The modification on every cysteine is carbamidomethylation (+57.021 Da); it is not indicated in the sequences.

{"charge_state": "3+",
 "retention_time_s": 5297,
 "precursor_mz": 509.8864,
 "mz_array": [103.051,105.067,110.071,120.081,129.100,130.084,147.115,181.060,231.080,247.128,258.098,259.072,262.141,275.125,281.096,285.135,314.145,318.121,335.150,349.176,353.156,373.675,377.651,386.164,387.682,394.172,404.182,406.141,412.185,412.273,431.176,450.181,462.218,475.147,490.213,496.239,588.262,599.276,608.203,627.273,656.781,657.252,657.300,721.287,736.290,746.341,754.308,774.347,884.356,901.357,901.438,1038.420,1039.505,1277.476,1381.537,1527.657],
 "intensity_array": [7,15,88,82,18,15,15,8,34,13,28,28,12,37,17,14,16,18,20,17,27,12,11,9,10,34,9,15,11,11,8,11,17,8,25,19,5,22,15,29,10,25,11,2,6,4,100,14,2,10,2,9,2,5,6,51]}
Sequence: KS[+79.9663]QCVAQPVDCR - strong, 85%
Modifications: phosphorylation on S2; Elemental formula: C57H99N20O23PS2; Error: +0.2 ppm; Backbone bonds with an ion: 4 of 11; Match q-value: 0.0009; Observed mass: 1526.637 Da
Labelled peaks: 275.125 [y4 2+]; 318.121 [y2-NH3]; 335.150 [y2]; 377.651 [b6 2+]; 387.682 [y6 2+]; 406.141 [b3-H2O]; 450.181 [y3]; 490.213 [b8 2+]; 736.290 [b6-H2O]; 754.308 [b6]; 774.347 [y6]; 1381.537 [y11-H2O]

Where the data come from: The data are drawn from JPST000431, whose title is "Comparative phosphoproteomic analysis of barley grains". Sample details: organism: Hordeum vulgare; material: seed embryo; extract: phosphopeptide enrichment (HAMMOC). Digestion enzyme: trypsin. Mass spectrometer: TripleTOF 5600.